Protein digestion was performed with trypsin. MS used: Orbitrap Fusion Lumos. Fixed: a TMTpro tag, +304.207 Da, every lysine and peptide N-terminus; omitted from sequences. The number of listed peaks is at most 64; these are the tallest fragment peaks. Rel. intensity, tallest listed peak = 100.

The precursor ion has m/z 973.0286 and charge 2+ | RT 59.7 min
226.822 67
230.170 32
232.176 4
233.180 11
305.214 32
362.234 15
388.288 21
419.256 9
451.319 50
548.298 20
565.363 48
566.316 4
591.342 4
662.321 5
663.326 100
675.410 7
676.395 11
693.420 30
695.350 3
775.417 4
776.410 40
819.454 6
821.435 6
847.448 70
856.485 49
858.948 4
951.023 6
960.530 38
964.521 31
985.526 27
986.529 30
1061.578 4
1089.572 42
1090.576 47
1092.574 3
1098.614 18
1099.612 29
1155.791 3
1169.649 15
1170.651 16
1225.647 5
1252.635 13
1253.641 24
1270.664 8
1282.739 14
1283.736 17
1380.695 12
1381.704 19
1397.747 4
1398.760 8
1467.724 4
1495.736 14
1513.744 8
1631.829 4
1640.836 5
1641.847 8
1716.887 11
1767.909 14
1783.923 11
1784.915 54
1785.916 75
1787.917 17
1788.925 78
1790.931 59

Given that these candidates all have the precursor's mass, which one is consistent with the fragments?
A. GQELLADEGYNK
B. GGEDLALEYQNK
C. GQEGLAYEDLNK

Answer: B

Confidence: 99%
Peak annotations:
451.319: y1
565.363: y2
693.420: y3
856.485: y4
985.526: y5
1098.614: y6
1169.649: y7
1282.739: y8
1397.747: y9
362.234: b1
419.256: b2
548.298: b3
663.326: b4
776.410: b5
847.448: b6
960.530: b7
1089.572: b8
1252.635: b9
1380.695: b10
675.410: y3-H2O
676.395: y3-NH3
819.454: a6
1061.578: a8
964.521: p-NH3^2
305.214: intact tag
986.529: y5 M+1
1090.576: b8 M+1
1170.651: y7 M+1
1283.736: y8 M+1
1381.704: b10 M+1